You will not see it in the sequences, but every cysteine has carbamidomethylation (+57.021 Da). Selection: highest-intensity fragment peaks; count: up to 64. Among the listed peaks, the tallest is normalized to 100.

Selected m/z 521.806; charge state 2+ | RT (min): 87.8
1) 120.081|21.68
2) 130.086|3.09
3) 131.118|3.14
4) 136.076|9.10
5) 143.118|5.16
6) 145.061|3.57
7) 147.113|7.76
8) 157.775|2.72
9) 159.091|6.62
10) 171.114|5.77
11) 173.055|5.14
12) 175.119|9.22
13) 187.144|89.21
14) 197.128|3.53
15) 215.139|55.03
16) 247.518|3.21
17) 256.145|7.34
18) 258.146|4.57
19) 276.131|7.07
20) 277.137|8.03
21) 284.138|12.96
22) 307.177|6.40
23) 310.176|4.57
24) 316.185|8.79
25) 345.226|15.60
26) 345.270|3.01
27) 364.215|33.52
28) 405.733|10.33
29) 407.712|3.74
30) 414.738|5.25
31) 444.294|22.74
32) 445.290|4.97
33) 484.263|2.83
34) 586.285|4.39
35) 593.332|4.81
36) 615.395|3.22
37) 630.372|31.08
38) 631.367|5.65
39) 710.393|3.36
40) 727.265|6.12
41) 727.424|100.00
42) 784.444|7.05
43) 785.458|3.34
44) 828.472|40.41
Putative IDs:
* TLTPWVGLR, 99%
Mods: none; Formula: C49H79N13O12; Monoisotopic mass: 1041.5971 Da; Share of listed intensity explained: 78%; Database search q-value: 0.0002; Source protein: Attractin (ATRN, O75882); Residues: 852-860; Taxon: Homo sapiens; Specificity: one end was not made by the enzyme; Residues whose order the peaks leave open: T1-L2, G7-L8
Explained peaks: 143.118 = int(GL-CO), 159.091 = imm W, 171.114 = int(GL), 175.119 = y1, 187.144 = a2, 197.128 = b2-H2O, 215.139 = b2, 256.145 = int(PW-CO), 284.138 = int(PW), 307.177 = y5-NH3(2+), 316.185 = b3, 345.226 = y3, 364.215 = y6(2+), 405.733 = y7-H2O(2+), 414.738 = y7(2+), 444.294 = y4, 630.372 = y5, 710.393 = y6-NH3, 727.424 = y6, 828.472 = y7

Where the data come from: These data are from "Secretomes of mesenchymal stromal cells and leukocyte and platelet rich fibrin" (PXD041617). The biological material was derived from Homo sapiens. The study compares the secreted proteome of human bone marrow mesenchymal stromal cells with that of leukocyte- and platelet-rich fibrin, an established growth-factor therapy, in the context of wound healing and regeneration. Conditioned media from three donors per group were analysed by label-free quantitative proteomics, with an additional pooled sample per group. Sample conditions: material: L-PRF conditioned medium; extract: conditioned medium, 3 kDa ultrafiltration. The protein sample was treated with trypsin for digestion. Acquired on LTQ Orbitrap Elite with HCD.